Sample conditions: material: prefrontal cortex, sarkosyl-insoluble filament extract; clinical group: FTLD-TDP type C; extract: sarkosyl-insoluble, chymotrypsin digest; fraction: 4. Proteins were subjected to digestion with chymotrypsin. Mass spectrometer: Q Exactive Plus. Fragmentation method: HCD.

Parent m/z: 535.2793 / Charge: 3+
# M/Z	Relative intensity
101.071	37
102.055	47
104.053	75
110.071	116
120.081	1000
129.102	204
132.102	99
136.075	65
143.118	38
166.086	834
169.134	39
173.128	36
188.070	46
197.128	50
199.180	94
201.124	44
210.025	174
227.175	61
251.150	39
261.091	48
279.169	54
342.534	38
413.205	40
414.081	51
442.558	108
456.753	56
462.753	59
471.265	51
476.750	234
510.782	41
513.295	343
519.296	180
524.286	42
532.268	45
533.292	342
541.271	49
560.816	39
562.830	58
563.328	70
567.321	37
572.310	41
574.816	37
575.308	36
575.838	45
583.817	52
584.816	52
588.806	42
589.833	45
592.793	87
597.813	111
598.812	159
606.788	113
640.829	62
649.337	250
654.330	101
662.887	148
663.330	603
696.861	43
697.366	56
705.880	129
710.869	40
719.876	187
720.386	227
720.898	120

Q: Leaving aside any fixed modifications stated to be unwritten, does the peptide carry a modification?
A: No, none.

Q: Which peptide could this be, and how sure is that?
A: TRNVTKDHIMEIF
Chance of being right: 99%
Competing matches: none close

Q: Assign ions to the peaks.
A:
120.081: imm(F)
166.086: y1
663.330: b11^2
533.292: b9^2
476.750: b8^2
719.876: b12^2
598.812: b10^2
110.071: imm(H)
654.330: b11-H2O^2
104.053: imm(M)
279.169: y2
471.265: b4
261.091: int. ME
102.055: imm(E)
201.124: int. VT
524.286: b9-H2O^2
572.310: b5
710.869: b12-H2O^2
251.150: int. HI
173.128: int. VT-CO

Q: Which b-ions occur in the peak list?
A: b4, b5, b8, b9, b10, b11 and b12.

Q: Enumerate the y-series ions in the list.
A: y1 and y2.

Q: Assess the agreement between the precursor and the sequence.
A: Referenced to the computed m/z of 535.2802, the error is -1.7 ppm.

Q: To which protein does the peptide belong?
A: RNA-binding protein with serine-rich domain 1 (RNPS1, Q15287), residues 169 to 181.